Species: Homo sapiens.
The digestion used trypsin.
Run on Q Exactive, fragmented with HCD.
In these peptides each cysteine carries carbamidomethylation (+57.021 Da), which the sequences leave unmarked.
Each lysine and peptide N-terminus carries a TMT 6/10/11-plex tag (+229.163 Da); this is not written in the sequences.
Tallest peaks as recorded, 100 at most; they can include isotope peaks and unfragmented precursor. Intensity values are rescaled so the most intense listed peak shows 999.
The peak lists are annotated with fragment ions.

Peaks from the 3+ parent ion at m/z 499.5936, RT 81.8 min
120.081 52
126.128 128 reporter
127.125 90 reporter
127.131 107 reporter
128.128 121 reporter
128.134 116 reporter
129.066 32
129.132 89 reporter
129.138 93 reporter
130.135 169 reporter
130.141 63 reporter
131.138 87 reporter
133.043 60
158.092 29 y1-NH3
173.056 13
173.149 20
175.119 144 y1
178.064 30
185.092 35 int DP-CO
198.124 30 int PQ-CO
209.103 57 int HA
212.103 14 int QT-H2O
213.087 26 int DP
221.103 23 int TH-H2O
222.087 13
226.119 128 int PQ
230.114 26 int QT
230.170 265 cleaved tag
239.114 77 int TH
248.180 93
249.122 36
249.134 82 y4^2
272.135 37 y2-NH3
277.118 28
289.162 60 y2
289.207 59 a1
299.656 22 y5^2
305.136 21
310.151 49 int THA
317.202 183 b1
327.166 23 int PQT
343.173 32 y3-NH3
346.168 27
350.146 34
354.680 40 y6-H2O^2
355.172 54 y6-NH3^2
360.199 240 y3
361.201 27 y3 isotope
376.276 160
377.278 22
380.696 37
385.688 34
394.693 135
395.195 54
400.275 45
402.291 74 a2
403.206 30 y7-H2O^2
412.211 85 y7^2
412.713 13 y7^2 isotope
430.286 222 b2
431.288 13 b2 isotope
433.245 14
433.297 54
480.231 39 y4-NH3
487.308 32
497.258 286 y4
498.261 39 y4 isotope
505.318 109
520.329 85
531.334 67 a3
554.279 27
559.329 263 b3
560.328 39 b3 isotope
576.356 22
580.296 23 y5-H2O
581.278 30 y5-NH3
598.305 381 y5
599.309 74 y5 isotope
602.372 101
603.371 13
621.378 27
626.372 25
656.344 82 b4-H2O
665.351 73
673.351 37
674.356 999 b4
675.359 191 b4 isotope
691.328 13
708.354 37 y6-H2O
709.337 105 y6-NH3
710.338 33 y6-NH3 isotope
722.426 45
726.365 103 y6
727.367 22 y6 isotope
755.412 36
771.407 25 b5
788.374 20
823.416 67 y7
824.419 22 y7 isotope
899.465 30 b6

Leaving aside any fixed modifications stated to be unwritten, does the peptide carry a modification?
No, none to report.

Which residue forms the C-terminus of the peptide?
R = arginine.

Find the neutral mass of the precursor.
In daltons, 1495.759, from (m/z − 1.00728) × 3.

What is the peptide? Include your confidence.
SLEDPQTHANR
Confidence: secure
Alternative assignments: nothing close

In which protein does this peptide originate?
Heat shock protein HSP 90-alpha (HSP90AA1, P07900), residues 677 to 687.